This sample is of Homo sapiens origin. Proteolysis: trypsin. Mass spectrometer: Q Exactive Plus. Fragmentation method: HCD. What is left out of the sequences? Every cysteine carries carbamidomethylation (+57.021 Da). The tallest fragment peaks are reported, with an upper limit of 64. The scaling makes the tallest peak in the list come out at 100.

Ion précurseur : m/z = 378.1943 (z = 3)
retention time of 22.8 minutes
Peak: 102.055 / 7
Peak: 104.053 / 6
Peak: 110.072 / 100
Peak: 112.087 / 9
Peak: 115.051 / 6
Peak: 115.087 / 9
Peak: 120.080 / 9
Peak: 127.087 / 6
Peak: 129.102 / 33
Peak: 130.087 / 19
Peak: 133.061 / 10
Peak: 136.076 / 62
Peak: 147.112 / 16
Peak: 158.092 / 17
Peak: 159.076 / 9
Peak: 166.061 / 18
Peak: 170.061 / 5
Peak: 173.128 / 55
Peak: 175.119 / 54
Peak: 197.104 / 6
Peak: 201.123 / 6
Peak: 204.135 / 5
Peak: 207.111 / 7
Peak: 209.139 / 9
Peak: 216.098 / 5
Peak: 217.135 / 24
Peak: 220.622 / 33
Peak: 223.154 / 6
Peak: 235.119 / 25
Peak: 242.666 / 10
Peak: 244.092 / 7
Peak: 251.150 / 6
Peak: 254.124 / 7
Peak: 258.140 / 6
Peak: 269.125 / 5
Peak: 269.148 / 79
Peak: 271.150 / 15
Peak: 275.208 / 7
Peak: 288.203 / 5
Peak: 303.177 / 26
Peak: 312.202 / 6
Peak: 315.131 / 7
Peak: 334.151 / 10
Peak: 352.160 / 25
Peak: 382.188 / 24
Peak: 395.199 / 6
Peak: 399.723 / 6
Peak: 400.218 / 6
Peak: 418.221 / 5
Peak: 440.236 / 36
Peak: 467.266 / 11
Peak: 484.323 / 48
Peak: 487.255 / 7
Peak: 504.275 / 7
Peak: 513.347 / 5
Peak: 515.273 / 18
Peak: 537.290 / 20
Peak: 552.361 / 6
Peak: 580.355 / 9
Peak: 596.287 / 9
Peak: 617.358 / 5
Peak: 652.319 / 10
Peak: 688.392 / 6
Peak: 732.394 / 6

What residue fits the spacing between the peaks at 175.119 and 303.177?
A gap of 128.058 fits glutamine (Q), residue mass 128.059.

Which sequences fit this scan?
1) MLHVDPHQR (near certain)

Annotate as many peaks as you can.
104.053 M immonium, 110.072 H immonium, 112.087 R-NH3 immonium, 158.092 y1-NH3, 175.119 y1, 217.135 a2, 220.622 y3 2+, 223.154 int. LH-CO, 235.119 int. PH, 251.150 int. LH, 269.148 y4 2+, 303.177 y2, 352.160 int. HVD, 382.188 b3, 440.236 y3, 537.290 y4, 596.287 b5, 652.319 y5

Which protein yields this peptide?
Ribosomal protein S6 kinase alpha-1 (RPS6KA1, Q15418), residues 655 to 663 (other genes whose proteins hold it: 2).